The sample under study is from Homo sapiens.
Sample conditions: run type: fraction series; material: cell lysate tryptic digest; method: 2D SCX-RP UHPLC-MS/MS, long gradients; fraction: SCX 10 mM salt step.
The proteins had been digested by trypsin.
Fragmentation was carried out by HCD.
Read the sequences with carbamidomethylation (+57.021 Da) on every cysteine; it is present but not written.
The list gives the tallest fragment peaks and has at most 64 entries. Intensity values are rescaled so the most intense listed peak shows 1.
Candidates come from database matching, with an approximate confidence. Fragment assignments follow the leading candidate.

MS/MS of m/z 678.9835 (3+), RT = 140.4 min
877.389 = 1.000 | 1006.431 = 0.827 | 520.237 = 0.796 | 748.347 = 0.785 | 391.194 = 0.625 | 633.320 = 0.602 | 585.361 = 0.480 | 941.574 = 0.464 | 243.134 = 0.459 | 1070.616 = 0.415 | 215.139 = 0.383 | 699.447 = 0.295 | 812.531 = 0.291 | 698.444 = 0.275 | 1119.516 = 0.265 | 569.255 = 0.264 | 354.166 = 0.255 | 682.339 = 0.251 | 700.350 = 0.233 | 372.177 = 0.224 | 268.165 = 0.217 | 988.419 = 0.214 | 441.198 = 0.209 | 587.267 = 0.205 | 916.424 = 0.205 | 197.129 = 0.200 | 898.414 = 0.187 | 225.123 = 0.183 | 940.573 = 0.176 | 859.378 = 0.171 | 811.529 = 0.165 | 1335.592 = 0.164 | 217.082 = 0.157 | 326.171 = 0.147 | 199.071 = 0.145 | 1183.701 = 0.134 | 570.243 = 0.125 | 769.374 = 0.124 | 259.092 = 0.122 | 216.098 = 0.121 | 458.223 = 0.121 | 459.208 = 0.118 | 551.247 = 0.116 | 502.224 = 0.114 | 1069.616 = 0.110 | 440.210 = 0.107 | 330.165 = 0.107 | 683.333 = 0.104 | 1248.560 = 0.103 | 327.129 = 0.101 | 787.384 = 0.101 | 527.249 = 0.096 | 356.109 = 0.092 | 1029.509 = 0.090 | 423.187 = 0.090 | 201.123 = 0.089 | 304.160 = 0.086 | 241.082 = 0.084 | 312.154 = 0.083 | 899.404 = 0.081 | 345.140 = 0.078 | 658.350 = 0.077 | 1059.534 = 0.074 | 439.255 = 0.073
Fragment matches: y2 +ER 304.160; y3 +S 391.194; y4 +E 520.237; y5 +L 633.320; y6 +D 748.347; y7 +E 877.389; y8 +Q(deam) 1006.431; y9 +L 1119.516; y10 +E 1248.560; y11 +S 1335.592; b2 +EL 243.134; b3 +E 372.177; b4 +S 459.208; b5 +Q 587.267; b6 +I 700.350; b7 +S 787.384; b8 +E 916.424; b9 +L 1029.509; y4-H2O 502.224; y7-H2O 859.378; y8-H2O 988.419; b2-H2O 225.123; b3-H2O 354.166; b4-H2O 441.198; b5-H2O 569.255; b5-NH3 570.243; b6-H2O 682.339; b7-H2O 769.374; b8-H2O 898.414; b8-NH3 899.404; a2 215.139; internal-ES-H2O 199.071; internal-IS 201.123; internal-SQ 216.098; internal-ES 217.082; internal-Q(deam)E-H2O 241.082; internal-Q(deam)E 259.092; internal-LES-H2O 312.154; internal-ESQ-H2O 327.129; internal-LES 330.165; internal-ESQ 345.140; internal-LESQ 458.223
Best hit: ELESQISELQ(deam)EDLESER
Confidence: high, 99%
Mods: deamidation on Q10
Monoisotopic mass: 2033.9277 Da
Share of listed intensity explained: 72%
Protein match: Myosin-9 (MYH9, P35579)
Neutral mass: 2033.929 Da